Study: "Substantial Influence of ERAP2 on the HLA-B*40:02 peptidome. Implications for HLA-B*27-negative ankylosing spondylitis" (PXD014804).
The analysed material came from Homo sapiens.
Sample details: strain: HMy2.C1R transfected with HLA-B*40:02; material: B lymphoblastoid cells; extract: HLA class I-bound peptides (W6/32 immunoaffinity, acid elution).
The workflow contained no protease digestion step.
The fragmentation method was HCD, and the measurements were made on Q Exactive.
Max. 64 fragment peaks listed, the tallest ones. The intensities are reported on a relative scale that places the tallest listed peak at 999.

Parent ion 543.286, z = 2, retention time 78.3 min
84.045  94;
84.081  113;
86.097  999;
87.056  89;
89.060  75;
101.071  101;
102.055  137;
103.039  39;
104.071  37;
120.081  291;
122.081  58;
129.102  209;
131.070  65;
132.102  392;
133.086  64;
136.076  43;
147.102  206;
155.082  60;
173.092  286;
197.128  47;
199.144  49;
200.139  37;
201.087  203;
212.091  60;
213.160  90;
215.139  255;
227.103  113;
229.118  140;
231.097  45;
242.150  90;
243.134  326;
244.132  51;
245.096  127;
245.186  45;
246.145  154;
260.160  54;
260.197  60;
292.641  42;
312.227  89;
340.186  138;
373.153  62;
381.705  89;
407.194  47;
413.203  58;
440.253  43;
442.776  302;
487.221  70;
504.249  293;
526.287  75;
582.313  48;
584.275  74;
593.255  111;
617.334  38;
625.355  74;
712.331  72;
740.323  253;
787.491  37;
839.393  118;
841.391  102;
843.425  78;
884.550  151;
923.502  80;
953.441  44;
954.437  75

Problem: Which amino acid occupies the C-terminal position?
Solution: Leucine or isoleucine, symbol L/I.

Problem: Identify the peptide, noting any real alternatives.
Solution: {"IEPELPM[Oxidation]QL": 0.90}

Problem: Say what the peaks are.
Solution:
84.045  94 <immonium E-H2O>;
84.081  113 <?>;
86.097  999 <immonium L/I>;
87.056  89 <?>;
89.060  75 <?>;
101.071  101 <immonium Q>;
102.055  137 <immonium E>;
103.039  39 <?>;
104.071  37 <?>;
120.081  291 <?>;
122.081  58 <?>;
129.102  209 <?>;
131.070  65 <?>;
132.102  392 <y1>;
133.086  64 <?>;
136.076  43 <?>;
147.102  206 <?>;
155.082  60 <?>;
173.092  286 <?>;
197.128  47 <?>;
199.144  49 <?>;
200.139  37 <?>;
201.087  203 <?>;
212.091  60 <?>;
213.160  90 <?>;
215.139  255 <a2>;
227.103  113 <?>;
229.118  140 <?>;
231.097  45 <?>;
242.150  90 <y2-H2O>;
243.134  326 <b2>;
244.132  51 <?>;
245.096  127 <?>;
245.186  45 <?>;
246.145  154 <?>;
260.160  54 <y2>;
260.197  60 <?>;
292.641  42 <?>;
312.227  89 <?>;
340.186  138 <b3>;
373.153  62 <PM[Oxidation]Q internal>;
381.705  89 <?>;
407.194  47 <y3>;
413.203  58 <?>;
440.253  43 <y4-CH4SO>;
442.776  302 <?>;
487.221  70 <y4-NH3>;
504.249  293 <y4>;
526.287  75 <?>;
582.313  48 <b5>;
584.275  74 <PELPM[Oxidation] internal>;
593.255  111 <?>;
617.334  38 <y5>;
625.355  74 <?>;
712.331  72 <PELPM[Oxidation]Q internal>;
740.323  253 <?>;
787.491  37 <?>;
839.393  118 <?>;
841.391  102 <?>;
843.425  78 <y7>;
884.550  151 <?>;
923.502  80 <?>;
953.441  44 <?>;
954.437  75 <?>